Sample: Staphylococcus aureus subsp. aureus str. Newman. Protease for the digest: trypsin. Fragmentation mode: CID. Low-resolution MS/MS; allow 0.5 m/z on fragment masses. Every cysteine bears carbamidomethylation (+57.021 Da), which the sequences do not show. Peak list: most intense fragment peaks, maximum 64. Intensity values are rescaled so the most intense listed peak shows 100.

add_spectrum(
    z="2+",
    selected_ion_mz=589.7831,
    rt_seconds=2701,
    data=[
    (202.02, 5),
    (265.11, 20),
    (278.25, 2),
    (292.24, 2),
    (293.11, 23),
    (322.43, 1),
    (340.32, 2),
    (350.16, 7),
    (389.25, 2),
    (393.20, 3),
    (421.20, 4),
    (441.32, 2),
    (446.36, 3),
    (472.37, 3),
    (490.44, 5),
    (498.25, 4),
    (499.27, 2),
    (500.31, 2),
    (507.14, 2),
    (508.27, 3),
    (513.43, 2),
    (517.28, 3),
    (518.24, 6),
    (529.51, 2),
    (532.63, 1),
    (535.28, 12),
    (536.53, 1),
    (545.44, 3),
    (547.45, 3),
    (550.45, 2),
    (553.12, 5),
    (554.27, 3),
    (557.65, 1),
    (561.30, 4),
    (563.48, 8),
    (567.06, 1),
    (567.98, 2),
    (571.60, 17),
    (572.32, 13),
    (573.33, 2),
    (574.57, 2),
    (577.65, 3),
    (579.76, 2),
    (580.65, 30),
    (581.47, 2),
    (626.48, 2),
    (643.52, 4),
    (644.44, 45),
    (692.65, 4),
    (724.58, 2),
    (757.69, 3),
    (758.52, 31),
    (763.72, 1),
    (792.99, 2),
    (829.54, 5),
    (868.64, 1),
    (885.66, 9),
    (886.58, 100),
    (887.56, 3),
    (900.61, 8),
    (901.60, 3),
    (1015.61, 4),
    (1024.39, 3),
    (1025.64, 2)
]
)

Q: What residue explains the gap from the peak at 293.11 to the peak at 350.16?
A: The spacing comes out at 57.05. That corresponds to glycine (G), residue mass 57.02.

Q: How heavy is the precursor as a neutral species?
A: Take the m/z, subtract 1.00728, multiply what remains by 2, and you get 1177.552 Da.

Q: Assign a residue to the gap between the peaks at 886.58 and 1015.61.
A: The separation is 129.03, consistent with glutamate (E) at residue mass 129.04.

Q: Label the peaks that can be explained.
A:
265.11 → a(2)
293.11 → b(2)
350.16 → b(3)
393.20 → a(4)
421.20 → b(4)
446.36 → y(4)
517.28 → b(5)-H2O
518.24 → b(5)-NH3
535.28 → b(5)
547.45 → y(5)
580.65 → precursor-H2O++
626.48 → y(6)-H2O
644.44 → y(6)
758.52 → y(7)
829.54 → y(8)
886.58 → y(9)
887.56 → y(9) M+1
1015.61 → y(10)
1024.39 → b(10)

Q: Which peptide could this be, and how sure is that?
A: YEGANPTGSFK[Label:13C(6)15N(2)]
Probability correct: 0.99